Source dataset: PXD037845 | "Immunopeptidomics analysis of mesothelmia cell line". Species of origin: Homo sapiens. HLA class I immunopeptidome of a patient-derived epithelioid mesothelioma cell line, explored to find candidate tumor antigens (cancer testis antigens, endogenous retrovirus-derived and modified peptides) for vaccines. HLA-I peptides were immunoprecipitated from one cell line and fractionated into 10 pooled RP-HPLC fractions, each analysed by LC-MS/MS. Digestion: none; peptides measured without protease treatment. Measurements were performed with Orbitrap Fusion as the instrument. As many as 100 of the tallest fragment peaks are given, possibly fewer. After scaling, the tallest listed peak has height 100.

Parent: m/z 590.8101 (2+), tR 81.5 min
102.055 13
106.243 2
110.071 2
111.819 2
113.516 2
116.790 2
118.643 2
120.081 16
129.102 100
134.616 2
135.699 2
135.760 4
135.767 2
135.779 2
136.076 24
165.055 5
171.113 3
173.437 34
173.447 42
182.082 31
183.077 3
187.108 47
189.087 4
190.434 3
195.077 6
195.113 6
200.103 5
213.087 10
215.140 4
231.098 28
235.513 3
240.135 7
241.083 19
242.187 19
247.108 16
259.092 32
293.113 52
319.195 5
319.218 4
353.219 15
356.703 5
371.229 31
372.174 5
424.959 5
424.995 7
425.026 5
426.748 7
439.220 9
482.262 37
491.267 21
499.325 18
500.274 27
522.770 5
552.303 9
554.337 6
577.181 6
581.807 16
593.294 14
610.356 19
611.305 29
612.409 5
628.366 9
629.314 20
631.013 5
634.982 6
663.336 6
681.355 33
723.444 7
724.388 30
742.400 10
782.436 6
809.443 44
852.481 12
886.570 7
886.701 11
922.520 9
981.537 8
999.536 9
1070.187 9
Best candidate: EELKELKEY
Est. probability: 99%
Calculated mass: 1179.6023 Da; Bond coverage: 6 of 8; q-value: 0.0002; From protein: PSME3-interacting protein (PSME3IP1, Q9GZU8); Residues the ladder does not order: K7-E8
What each peak is: a1 at 102.055; Imm-Y at 136.076; y1 at 182.082; a2 at 231.098; b2-H2O at 241.083; int LK at 242.187; b2 at 259.092; y2-H2O at 293.113; int ELK-H2O at 353.219; int ELK at 371.229; b3 at 372.174; b7-H2O^2+ at 426.748; y3 at 439.220; b4-H2O at 482.262; b8-H2O^2+ at 491.267; int KELK at 499.325; b4 at 500.274; y4 at 552.303; precursor-H2O^2+ at 581.807; b5-H2O at 611.305; b5 at 629.314; y5-H2O at 663.336; b6-H2O at 724.388; b6 at 742.400; y6 at 809.443; b7-H2O at 852.481; y7 at 922.520; b8-H2O at 981.537; b8 at 999.536